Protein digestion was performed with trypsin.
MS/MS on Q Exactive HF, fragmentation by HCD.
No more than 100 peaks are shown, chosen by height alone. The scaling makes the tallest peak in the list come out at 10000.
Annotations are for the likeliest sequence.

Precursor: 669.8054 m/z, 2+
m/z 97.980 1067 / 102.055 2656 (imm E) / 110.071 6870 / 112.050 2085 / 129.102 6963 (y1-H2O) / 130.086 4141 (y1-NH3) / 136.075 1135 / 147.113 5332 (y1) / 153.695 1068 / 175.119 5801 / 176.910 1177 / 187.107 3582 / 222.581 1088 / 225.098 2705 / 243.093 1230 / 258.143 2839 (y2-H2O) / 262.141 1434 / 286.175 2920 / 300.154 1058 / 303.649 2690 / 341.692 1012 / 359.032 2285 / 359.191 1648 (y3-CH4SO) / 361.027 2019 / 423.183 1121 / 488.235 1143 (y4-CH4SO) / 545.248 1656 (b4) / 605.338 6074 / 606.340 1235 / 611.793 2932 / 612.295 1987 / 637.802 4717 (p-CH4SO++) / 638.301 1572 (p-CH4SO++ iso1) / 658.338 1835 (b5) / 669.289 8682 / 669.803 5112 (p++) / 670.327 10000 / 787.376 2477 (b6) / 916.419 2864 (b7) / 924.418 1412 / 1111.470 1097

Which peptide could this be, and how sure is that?
RMQEIEEM(+15.99)EK
Probability: 0.99

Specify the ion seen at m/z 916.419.
m/z 916.419 is due to b7, that is, the first 7 residues (RMQEIEE), charge 1+.

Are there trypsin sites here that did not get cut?
It contains 1, located after R1.

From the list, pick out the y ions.
y1.